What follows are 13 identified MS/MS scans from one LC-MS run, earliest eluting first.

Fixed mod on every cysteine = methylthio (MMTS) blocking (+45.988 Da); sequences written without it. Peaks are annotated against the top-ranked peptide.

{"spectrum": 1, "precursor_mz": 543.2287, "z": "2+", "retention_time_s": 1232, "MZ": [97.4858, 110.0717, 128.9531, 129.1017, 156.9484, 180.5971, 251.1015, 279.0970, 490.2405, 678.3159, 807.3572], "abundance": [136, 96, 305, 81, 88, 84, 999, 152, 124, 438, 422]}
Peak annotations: 490.2405 is y4, 678.3159 is y6, 807.3572 is y7, 279.0970 is b2, 251.1015 is a2
Candidate: DYESTNSNR
Confidence: strong, 90%

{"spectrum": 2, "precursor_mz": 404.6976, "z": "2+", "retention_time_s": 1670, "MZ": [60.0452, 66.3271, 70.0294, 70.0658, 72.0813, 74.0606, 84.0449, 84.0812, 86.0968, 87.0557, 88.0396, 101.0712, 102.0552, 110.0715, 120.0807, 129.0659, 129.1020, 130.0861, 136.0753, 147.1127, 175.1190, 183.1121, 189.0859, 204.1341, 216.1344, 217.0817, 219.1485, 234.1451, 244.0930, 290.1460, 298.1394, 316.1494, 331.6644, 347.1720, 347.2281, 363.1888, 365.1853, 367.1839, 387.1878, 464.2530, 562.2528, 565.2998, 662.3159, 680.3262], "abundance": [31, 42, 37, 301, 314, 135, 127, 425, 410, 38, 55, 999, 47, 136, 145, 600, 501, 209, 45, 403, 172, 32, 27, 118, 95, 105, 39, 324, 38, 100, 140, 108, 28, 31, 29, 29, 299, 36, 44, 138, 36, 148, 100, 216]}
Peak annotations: 147.1127 is y1, 234.1451 is y2, 365.1853 is y3, 464.2530 is y4, 565.2998 is y5, 680.3262 is y6, 129.0659 is b2, 244.0930 is b3, 129.1020 is y1-18, 130.0861 is y1-17, 216.1344 is y2-18, 347.1720 is y3-18, 662.3159 is y6-18, 331.6644 is y6-18^2, 367.1839 is y7-18^2, 101.0712 is a2, 189.0859 is internal DT-28, 217.0817 is internal DT, 298.1394 is internal DTV-18, 316.1494 is internal DTV, 387.1878 is internal ADTV, 60.0452 is Imm-S, 72.0813 is Imm-V, 74.0606 is Imm-T, 84.0812 is Imm-K-17, 88.0396 is Imm-D
Candidate: GADTVMSK
Confidence: very strong, 99%

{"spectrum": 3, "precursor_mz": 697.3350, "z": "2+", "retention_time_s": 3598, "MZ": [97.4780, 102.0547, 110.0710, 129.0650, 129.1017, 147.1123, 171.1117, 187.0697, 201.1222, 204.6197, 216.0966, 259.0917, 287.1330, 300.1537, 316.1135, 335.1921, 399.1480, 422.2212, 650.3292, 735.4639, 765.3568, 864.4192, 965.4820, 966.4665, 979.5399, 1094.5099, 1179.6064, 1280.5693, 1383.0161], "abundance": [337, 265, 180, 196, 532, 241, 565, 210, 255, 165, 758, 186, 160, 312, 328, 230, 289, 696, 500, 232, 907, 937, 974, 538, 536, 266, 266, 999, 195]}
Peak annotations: 147.1123 is y1, 335.1921 is y3, 422.2212 is y4, 650.3292 is y6, 765.3568 is y7, 864.4192 is y8, 965.4820 is y9, 1094.5099 is y10, 1280.5693 is y12, 171.1117 is b2, 300.1537 is b3, 129.1017 is y1-18, 187.0697 is internal GE, 201.1222 is internal TV, 259.0917 is internal EE, 316.1135 is internal GEE, 102.0547 is Imm-E
Candidate: IGEETVDEVSTSK
Confidence: very strong, 99%

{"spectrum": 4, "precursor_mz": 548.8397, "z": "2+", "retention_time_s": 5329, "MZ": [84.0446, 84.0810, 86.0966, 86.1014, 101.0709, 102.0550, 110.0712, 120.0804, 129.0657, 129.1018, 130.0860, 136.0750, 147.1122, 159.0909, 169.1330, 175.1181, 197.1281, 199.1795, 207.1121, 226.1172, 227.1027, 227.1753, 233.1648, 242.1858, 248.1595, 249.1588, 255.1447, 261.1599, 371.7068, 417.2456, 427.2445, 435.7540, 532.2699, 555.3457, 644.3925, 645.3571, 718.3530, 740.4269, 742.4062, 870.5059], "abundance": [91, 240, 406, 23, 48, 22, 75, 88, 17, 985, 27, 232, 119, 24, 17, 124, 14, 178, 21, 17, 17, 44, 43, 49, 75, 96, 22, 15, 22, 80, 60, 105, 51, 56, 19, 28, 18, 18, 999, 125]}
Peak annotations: 175.1181 is y1, 417.2456 is y3, 532.2699 is y4, 645.3571 is y5, 742.4062 is y6, 371.7068 is y6^2, 870.5059 is y7, 435.7540 is y7^2, 227.1753 is b2, 427.2445 is y7-17^2, 199.1795 is a2, 242.1858 is internal LK, 84.0446 is Imm-E-18, 84.0810 is Imm-K-17, 86.0966 is Imm-L/I, 102.0550 is Imm-E
Candidate: LLKPLDLER
Confidence: very strong, 99%

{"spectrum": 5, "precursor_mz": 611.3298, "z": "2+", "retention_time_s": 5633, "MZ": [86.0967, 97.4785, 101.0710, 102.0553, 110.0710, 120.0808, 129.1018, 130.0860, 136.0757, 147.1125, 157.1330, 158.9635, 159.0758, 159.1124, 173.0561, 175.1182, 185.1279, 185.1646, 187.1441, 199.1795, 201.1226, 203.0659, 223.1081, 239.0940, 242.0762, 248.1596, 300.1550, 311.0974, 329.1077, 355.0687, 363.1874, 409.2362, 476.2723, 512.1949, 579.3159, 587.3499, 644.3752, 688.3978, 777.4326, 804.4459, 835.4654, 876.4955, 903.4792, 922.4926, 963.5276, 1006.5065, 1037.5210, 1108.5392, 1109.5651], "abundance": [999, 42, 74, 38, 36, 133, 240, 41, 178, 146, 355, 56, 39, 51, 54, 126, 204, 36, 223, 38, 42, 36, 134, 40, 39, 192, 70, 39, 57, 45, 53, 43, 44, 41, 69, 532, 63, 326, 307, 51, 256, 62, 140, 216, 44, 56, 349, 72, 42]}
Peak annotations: 175.1182 is y1, 587.3499 is y5, 688.3978 is y6, 835.4654 is y7, 922.4926 is y8, 1037.5210 is y9, 185.1279 is b2, 300.1550 is b3, 157.1330 is a2, 203.0659 is internal DS, 86.0967 is Imm-L/I, 120.0808 is Imm-F
Candidate: LADSFTPTLTR
Confidence: very strong, 99%

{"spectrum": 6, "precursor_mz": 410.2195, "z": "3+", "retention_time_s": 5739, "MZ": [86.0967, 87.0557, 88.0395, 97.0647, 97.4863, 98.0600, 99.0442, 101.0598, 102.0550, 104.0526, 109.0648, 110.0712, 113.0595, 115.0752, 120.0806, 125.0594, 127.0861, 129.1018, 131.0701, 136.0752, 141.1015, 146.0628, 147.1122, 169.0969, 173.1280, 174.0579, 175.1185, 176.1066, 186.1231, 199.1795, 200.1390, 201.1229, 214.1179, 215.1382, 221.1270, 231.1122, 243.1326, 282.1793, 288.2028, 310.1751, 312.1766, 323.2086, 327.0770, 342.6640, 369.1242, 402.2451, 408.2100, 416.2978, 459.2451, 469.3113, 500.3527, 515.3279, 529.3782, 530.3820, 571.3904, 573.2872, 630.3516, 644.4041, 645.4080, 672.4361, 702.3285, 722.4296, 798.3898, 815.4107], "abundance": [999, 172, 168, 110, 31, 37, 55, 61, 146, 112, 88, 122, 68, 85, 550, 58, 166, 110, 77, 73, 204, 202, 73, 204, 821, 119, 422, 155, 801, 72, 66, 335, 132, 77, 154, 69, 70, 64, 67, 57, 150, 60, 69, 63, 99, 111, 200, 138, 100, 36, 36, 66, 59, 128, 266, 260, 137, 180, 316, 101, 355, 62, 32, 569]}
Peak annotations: 175.1185 is y1, 312.1766 is y2, 459.2451 is y3, 573.2872 is y4, 702.3285 is y5, 815.4107 is y6, 408.2100 is y6^2, 214.1179 is b2, 342.6640 is y5-18^2, 798.3898 is y6-17, 87.0557 is a1, 186.1231 is a2, 173.1280 is internal SI-28, 201.1229 is internal SI, 215.1382 is internal LE-28, 243.1326 is internal LE, 86.0967 is Imm-L/I, 102.0550 is Imm-E, 110.0712 is Imm-H, 120.0806 is Imm-F
Candidate: NVSILENFHR
Confidence: very strong, 99%

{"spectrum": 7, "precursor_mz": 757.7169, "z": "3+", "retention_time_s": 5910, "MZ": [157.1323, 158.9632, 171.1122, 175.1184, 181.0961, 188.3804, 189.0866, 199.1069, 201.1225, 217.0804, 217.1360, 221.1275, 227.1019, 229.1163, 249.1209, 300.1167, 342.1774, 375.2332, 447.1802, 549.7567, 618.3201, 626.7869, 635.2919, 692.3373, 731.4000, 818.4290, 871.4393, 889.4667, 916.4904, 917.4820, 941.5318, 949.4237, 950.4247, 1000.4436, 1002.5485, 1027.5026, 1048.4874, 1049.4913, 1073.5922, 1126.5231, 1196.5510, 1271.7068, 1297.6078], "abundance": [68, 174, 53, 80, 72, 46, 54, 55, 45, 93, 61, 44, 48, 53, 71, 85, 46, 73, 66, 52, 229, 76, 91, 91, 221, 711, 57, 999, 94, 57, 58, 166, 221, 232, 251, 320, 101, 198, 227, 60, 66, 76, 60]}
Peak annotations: 175.1184 is y1, 375.2332 is y3, 618.3201 is y5, 731.4000 is y6, 818.4290 is y7, 889.4667 is y8, 1002.5485 is y9, 1073.5922 is y10, 1271.7068 is y12, 1000.4436 is b9, 635.2919 is b12^2, 626.7869 is b12-17^2, 171.1122 is internal PT-28, 181.0961 is internal PT-18, 189.0866 is internal DT-28, 199.1069 is internal PT, 201.1225 is internal SL, 217.0804 is internal DT, 227.1019 is internal EP
Candidate: DGGYKHVNEPTAIASLQDTVR
Confidence: strong, 90%

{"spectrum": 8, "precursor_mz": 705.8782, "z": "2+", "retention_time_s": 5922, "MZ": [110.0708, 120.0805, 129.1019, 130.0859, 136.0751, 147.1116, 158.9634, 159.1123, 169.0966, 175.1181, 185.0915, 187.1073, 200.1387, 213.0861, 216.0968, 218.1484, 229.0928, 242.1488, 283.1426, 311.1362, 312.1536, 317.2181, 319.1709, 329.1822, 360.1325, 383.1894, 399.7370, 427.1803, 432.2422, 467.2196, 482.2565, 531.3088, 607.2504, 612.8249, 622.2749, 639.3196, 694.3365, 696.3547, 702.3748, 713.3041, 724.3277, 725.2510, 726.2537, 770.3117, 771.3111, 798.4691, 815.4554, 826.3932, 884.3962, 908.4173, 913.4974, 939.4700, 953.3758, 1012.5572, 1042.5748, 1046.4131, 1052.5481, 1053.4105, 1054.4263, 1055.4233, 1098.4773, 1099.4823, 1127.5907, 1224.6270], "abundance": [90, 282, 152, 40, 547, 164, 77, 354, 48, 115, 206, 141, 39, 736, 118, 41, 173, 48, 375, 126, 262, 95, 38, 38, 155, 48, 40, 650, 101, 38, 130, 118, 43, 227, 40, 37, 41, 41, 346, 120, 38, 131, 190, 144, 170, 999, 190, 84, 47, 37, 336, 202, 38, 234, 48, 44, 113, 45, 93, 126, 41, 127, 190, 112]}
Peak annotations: 147.1116 is y1, 218.1484 is y2, 317.2181 is y3, 432.2422 is y4, 531.3088 is y5, 798.4691 is y8, 399.7370 is y8^2, 913.4974 is y9, 1012.5572 is y10, 1127.5907 is y11, 1224.6270 is y12, 612.8249 is y12^2, 187.1073 is b2, 129.1019 is y1-18, 130.0859 is y1-17, 200.1387 is y2-18, 169.0966 is b2-18, 159.1123 is a2, 312.1536 is internal VPD, 383.1894 is internal VDPA, 427.1803 is internal PDVD, 482.2565 is internal PAVVD
Candidate: SVPDVDPAVVDVAK
Confidence: very strong, 99%

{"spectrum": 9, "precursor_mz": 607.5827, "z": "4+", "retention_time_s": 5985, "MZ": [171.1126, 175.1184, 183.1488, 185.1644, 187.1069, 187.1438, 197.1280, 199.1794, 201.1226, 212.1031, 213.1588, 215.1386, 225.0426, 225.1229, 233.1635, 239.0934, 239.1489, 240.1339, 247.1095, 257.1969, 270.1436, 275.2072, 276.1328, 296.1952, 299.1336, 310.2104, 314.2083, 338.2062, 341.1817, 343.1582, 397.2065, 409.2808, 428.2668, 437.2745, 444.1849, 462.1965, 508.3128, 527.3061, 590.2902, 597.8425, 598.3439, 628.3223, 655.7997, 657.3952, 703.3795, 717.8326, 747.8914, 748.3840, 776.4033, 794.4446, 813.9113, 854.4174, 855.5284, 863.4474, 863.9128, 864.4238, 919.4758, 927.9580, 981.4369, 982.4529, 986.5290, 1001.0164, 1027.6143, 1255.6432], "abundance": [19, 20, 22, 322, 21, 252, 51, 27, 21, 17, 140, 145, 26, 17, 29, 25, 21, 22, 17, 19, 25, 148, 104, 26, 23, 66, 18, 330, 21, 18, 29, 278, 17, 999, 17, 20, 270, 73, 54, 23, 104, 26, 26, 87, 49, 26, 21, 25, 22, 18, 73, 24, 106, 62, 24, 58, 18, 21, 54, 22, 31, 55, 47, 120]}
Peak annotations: 275.2072 is y2, 657.3952 is y6, 794.4446 is y7, 1255.6432 is y11, 628.3223 is y11^2, 813.9113 is y14^2, 863.4474 is y15^2, 1001.0164 is y17^2, 213.1588 is b2, 314.2083 is b3, 257.1969 is y2-18, 187.1069 is y3-17^2, 747.8914 is y13-17^2, 296.1952 is b3-18, 409.2808 is b4-18, 185.1644 is a2, 299.1336 is internal PSN, 343.1582 is internal QVD, 462.1965 is internal PSNY
Candidate: VLTLFQVDQKPSNYHGPIDKK
Confidence: strong, 90%

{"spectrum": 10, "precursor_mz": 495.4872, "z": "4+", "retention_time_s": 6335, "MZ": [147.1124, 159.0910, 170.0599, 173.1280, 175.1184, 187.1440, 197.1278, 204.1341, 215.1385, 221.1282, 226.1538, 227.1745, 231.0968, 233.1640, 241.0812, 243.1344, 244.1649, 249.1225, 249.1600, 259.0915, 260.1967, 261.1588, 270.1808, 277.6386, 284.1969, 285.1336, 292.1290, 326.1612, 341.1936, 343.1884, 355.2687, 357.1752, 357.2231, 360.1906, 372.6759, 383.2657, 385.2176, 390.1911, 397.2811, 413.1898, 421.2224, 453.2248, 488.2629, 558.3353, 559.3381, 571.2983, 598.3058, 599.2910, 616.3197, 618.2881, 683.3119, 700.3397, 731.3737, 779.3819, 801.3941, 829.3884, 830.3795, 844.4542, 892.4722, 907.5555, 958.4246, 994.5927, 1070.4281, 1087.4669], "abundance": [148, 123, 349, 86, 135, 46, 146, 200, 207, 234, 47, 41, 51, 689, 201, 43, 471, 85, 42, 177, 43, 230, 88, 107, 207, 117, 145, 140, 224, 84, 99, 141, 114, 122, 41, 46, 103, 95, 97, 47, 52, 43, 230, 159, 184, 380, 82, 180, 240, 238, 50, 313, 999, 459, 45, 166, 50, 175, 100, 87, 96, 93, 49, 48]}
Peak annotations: 147.1124 is y1, 204.1341 is y2, 341.1936 is y3, 488.2629 is y4, 616.3197 is y5, 779.3819 is y6, 390.1911 is y6^2, 892.4722 is y7, 343.1884 is b2, 571.2983 is b4, 700.3397 is b5, 829.3884 is b6, 958.4246 is b7, 1087.4669 is b8, 599.2910 is y5-17, 326.1612 is b2-17, 277.6386 is b4-17^2, 683.3119 is b5-17, 801.3941 is a6, 385.2176 is internal RID, 413.1898 is internal QFH, 159.0910 is Imm-W
Candidate: WRIDEEEEIYQFHGK
Confidence: very strong, 99%

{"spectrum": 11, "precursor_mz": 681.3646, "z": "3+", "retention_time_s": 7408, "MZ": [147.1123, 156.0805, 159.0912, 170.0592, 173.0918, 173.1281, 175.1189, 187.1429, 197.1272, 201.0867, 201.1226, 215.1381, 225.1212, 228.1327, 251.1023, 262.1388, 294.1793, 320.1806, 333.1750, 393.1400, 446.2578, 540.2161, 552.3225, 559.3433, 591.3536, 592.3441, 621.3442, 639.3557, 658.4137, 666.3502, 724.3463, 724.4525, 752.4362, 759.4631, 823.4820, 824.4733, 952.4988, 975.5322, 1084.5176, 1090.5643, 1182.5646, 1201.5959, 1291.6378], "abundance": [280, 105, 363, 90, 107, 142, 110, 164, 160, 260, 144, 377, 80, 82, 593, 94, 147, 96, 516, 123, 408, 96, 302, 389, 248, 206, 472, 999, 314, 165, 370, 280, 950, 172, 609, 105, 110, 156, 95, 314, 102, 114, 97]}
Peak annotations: 147.1123 is y1, 262.1388 is y2, 333.1750 is y3, 446.2578 is y4, 559.3433 is y5, 658.4137 is y6, 759.4631 is y7, 975.5322 is y9, 1090.5643 is y10, 552.3225 is b5, 639.3557 is b6, 320.1806 is b6^2, 752.4362 is b7, 823.4820 is b8, 1182.5646 is b11, 1201.5959 is y11-18, 621.3442 is b6-18, 173.0918 is internal AE-28, 173.1281 is internal IS-28, 201.0867 is internal AE, 201.1226 is internal IS
Candidate: RPNAISIAEDDTTVIIADK
Confidence: very strong, 99%

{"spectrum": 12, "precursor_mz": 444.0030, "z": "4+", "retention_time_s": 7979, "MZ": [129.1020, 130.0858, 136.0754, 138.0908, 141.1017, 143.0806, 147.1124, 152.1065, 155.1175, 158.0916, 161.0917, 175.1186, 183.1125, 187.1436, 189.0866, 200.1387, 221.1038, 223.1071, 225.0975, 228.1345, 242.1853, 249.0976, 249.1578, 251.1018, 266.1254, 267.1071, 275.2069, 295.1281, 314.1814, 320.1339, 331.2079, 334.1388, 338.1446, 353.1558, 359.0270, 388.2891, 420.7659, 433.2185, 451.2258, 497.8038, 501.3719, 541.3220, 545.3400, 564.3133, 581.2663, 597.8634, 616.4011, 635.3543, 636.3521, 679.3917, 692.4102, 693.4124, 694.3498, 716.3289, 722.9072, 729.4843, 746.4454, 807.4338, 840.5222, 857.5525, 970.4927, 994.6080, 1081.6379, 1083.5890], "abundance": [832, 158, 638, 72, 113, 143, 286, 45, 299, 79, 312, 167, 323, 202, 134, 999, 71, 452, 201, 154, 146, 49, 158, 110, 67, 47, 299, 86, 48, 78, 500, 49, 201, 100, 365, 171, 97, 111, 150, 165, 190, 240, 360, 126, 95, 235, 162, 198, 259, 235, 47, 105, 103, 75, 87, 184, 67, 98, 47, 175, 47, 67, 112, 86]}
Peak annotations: 147.1124 is y1, 275.2069 is y2, 388.2891 is y3, 501.3719 is y4, 616.4011 is y5, 729.4843 is y6, 857.5525 is y7, 994.6080 is y8, 497.8038 is y8^2, 1081.6379 is y9, 541.3220 is y9^2, 597.8634 is y10^2, 679.3917 is y11^2, 722.9072 is y12^2, 228.1345 is b2, 129.1020 is y1-18, 130.0858 is y1-17, 840.5222 is y7-17, 420.7659 is y7-17^2, 200.1387 is a2, 353.1558 is internal SHQ, 136.0754 is Imm-Y
Candidate: NLTSYLSHQIDLLKK
Confidence: very strong, 99%

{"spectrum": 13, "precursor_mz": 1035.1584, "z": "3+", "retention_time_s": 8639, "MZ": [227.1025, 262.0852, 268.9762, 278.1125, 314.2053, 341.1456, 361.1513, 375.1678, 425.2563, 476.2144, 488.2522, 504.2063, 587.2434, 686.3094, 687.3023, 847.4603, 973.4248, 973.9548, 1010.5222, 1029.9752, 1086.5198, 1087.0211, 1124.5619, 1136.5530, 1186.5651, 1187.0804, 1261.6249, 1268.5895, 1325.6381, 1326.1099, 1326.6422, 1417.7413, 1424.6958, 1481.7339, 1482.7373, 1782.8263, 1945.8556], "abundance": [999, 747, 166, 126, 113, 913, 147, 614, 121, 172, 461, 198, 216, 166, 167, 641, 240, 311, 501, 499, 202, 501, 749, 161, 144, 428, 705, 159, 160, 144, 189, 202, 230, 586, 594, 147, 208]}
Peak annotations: 847.4603 is y8, 1010.5222 is y9, 1124.5619 is y10, 1261.6249 is y11, 1424.6958 is y12, 1945.8556 is y16, 973.4248 is y16^2, 1029.9752 is y17^2, 1086.5198 is y18^2, 1186.5651 is y20^2, 314.2053 is internal TVI, 341.1456 is internal PEN, 504.2063 is internal PENY, 1087.0211 is y18^2 iso1
Candidate: IDPENYTVIIYNDEYHNYSQATTALR
Confidence: strong, 90%

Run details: The specimen is from Saccharomyces cerevisiae. Conditions of this sample: material: whole cell lysate, affinity pulldown eluate; medium: YPD; time: mid-exponential phase. Digestion enzyme: trypsin. The experiment used Q Exactive as its mass spectrometer.